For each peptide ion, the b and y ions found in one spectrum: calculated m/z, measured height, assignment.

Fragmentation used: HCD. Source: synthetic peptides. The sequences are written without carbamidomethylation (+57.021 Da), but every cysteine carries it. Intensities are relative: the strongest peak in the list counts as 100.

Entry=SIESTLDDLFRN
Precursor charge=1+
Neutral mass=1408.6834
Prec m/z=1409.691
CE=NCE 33
# peak_mz, RelativeIntensity, Annotation
549.314, 100.00, y4
664.341, 93.65, y5
1277.637, 29.91, b11
1080.532, 24.66, y9
861.384, 11.92, b8
201.123, 9.28, b2
330.166, 8.66, b3
779.368, 8.30, y6
436.230, 6.56, y3
746.357, 6.27, b7
289.162, 5.73, y2
417.198, 5.41, b4
993.500, 5.29, y8

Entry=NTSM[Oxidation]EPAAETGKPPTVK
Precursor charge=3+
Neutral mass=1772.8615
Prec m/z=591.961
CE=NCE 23
# peak_mz, RelativeIntensity, Annotation
779.893, 100.00, y15 2+
598.338, 39.65, y12 2+
736.377, 31.40, y14 2+
216.098, 24.98, b2
662.859, 20.07, y13 2+
541.334, 7.84, y5
830.417, 3.54, y16 2+
579.208, 3.54, b5
414.253, 3.34, y8 2+
827.499, 2.98, y8
726.451, 2.67, y7
303.130, 2.06, b3
1195.668, 2.06, y12
956.541, 1.69, y9
450.165, 1.26, b4
147.113, 1.24, y1
478.774, 1.05, y9 2+
549.811, 0.94, y11 2+
1027.578, 0.86, y10
246.181, 0.84, y2
747.298, 0.77, b7
818.335, 0.70, b8
669.429, 0.64, y6
363.729, 0.62, y7 2+
947.378, 0.52, b9

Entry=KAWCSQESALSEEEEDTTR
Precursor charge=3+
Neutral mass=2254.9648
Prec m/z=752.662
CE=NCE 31
# peak_mz, RelativeIntensity, Annotation
1095.444, 100.00, y9
879.369, 77.39, y7
1048.452, 72.27, b9
750.326, 55.03, y6
1008.412, 41.77, y8
621.284, 41.48, y5
377.214, 28.30, y3
492.241, 27.61, y4
175.119, 24.65, y1
1161.536, 17.52, b10
1208.528, 17.47, y10
977.415, 16.99, b8
546.249, 13.88, b4
489.211, 13.12, b8 2+
890.383, 12.63, b7
761.340, 10.22, b6
524.729, 8.75, b9 2+
386.219, 8.73, b3
1248.568, 6.80, b11
276.167, 6.35, y2
1279.565, 5.66, y11
633.281, 4.71, b5

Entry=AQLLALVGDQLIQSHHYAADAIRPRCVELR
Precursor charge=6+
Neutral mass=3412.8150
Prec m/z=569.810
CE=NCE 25
# peak_mz, RelativeIntensity, Annotation
727.036, 100.00, y18 3+
200.103, 98.78, b2
764.731, 78.71, y19 3+
610.392, 65.38, b6
684.350, 62.26, y17 3+
497.308, 49.00, b5
802.425, 47.58, y20 3+
902.461, 37.99, y23 3+
313.187, 37.74, b3
288.203, 30.57, y2
423.912, 27.47, y10 3+
845.446, 27.47, y14 2+
563.967, 22.92, y14 3+
655.339, 22.69, y16 3+
609.653, 17.87, y15 3+
426.271, 15.58, b4
845.112, 14.86, y21 3+
935.484, 11.75, y24 3+
883.454, 8.23, y22 3+
739.387, 7.03, b21 3+
763.915, 6.97, y13 2+
175.119, 5.74, y1

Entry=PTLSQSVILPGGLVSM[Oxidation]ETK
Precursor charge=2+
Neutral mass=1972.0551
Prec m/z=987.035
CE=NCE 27
# peak_mz, RelativeIntensity, Annotation
1034.519, 100.00, y10
1147.603, 30.49, y11
1260.687, 26.05, y12
826.467, 23.61, b8
939.551, 19.64, b9
399.224, 14.75, b4
713.383, 14.06, b7
1446.787, 11.47, y14
527.282, 9.21, b5
1359.755, 7.62, y13
611.271, 7.57, y5
312.192, 7.40, b3
614.314, 6.46, b6
937.466, 5.33, y9
199.108, 4.28, b2
147.113, 3.83, y1
1661.878, 3.44, y16
710.339, 3.02, y6

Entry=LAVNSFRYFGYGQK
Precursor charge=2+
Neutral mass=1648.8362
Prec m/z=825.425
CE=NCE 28
# peak_mz, RelativeIntensity, Annotation
733.365, 100.00, y12 2+
332.193, 64.26, y3
185.128, 62.16, b2
768.883, 61.77, y13 2+
1318.658, 56.49, b11
1503.738, 56.35, b13
552.278, 52.93, y5
147.113, 50.39, y1
1098.573, 48.90, b9
1366.654, 47.34, y11
683.831, 40.97, y11 2+
1375.679, 40.55, b12
1155.595, 32.06, b10
1252.611, 29.54, y10
495.256, 26.59, y4
788.441, 26.00, b7
951.505, 23.49, b8
699.346, 20.91, y6
1165.579, 18.48, y9
1018.510, 17.98, y8
862.409, 17.05, y7
1465.722, 16.08, y12
284.197, 15.60, b3
275.171, 15.56, y2
626.809, 9.29, y10 2+
688.343, 8.07, b12 2+
752.373, 5.71, b13 2+
398.240, 5.15, b4
485.272, 4.74, b5
659.833, 3.48, b11 2+

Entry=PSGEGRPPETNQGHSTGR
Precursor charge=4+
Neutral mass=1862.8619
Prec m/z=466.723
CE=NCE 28
# peak_mz, RelativeIntensity, Annotation
589.610, 100.00, y17 3+
560.600, 46.78, y16 3+
420.220, 11.90, y4
584.279, 11.23, b6
498.578, 8.28, y14 3+
185.092, 7.40, b2
614.300, 5.51, y6
640.803, 5.34, y12 2+
557.279, 4.77, y5
482.224, 3.99, b14 3+
279.143, 3.56, y5 2+
307.654, 3.13, y6 2+
479.228, 2.87, y9 2+
333.188, 2.51, y3
541.593, 2.25, y15 3+
561.762, 2.00, b11 2+
654.302, 1.97, b13 2+
292.643, 1.84, b6 2+
371.156, 1.60, b4
840.396, 1.35, y16 2+
742.359, 1.35, y7
454.217, 1.15, b9 2+

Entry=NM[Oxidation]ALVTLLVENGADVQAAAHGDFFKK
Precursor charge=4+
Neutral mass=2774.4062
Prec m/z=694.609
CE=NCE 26
# peak_mz, RelativeIntensity, Annotation
838.413, 100.00, y16 2+
902.934, 98.19, y17 2+
781.392, 67.68, y15 2+
759.407, 52.69, b7
952.469, 49.22, y18 2+
741.393, 42.07, y6
872.491, 39.26, b8
717.362, 26.73, y13 2+
545.275, 25.93, b5
752.881, 24.17, y14 2+
659.849, 19.17, y12 2+
371.200, 17.33, y6 2+
646.323, 15.33, b6
446.207, 11.85, b4
147.113, 11.84, y1
610.315, 10.66, y11 2+
546.285, 10.25, y10 2+
262.086, 9.98, b2
949.489, 9.53, y8
878.452, 8.04, y7
1009.010, 7.72, y19 2+
1018.018, 6.65, b20 2+
971.559, 5.88, b9
569.345, 5.84, y4
635.315, 5.67, y18 3+
333.123, 5.36, b3
1219.622, 4.74, y11
1091.563, 4.71, y10
275.208, 3.92, y2
559.278, 3.90, y16 3+
1318.690, 2.88, y12